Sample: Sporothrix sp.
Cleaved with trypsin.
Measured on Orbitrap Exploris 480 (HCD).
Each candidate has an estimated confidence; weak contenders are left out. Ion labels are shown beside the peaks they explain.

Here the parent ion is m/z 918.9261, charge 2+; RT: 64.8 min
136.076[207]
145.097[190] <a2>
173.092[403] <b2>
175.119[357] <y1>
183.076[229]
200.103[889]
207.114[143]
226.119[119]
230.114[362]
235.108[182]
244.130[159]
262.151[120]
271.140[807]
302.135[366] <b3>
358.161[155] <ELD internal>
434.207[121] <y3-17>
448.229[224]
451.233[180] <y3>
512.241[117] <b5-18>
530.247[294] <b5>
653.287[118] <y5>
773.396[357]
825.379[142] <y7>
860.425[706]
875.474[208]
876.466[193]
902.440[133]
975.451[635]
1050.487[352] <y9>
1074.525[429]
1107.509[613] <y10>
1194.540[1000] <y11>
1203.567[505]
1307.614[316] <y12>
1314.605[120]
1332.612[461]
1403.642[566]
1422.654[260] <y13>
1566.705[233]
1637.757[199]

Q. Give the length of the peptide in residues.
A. Residue count: 17.

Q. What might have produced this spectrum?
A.
1. TAELDISGPQTASDFER - 90%

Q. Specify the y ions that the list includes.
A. y1, y3, y5, y7, y9, y10, y11, y12 and y13.

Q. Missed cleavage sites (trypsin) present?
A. None.